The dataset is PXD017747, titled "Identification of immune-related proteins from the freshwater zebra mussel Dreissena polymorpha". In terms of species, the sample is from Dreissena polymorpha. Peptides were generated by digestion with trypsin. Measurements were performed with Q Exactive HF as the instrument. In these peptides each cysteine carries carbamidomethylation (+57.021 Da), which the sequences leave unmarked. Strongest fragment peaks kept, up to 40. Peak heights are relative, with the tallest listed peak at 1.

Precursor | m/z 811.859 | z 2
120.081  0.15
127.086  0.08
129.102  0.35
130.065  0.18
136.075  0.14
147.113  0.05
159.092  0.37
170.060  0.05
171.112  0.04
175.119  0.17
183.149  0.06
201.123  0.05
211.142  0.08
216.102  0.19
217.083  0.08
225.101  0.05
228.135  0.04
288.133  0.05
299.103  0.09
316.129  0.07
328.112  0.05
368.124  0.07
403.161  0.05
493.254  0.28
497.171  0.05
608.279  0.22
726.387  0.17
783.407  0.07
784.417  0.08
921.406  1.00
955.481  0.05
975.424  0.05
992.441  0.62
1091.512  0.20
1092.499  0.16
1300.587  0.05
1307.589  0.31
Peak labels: y1 +R = 175.119; y4 +FNG = 493.254; y5 +D = 608.279; y8 +PTD = 921.406; y9 +A = 992.441; y10 +V = 1091.512; y12 +SE = 1307.589; b2 +WE = 316.129; b3 +S = 403.161; y9-NH3 = 975.424; a2 = 288.133; VA internal = 171.112; ES internal = 217.083; imm. F = 120.081; imm. W = 159.092
Peptide: WESEVAPTDDFNGR
Confidence: confident
Mods: none
Chemical formula: C70H99N19O26
Calculated mass: 1621.7009 Da
Cleavages seen: 8 of 13
Species: Dreissena polymorpha